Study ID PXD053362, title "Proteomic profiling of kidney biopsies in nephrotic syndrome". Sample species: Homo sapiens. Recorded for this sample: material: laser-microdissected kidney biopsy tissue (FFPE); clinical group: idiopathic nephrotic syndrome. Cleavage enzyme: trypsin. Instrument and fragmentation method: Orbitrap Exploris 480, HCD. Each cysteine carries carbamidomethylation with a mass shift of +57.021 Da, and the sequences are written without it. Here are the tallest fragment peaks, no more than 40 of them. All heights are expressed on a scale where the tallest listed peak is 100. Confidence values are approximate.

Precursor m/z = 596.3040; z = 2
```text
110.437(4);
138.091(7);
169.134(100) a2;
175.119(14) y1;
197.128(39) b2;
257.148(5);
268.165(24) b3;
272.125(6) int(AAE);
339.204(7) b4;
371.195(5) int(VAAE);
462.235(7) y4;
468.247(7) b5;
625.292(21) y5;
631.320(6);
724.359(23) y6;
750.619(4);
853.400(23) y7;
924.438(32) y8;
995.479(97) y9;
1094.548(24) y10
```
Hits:
1. PVAAEVYGTER - 0.99
Mods: none
Chemical formula: C52H82N14O18
Monoisotopic mass: 1190.5932 Da
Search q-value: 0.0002
Protein match: Lactotransferrin (LTF, P02788)
Protein's organism: Homo sapiens
Measured neutral mass: 1190.593 Da
Order not shown by the fragments: G8-E10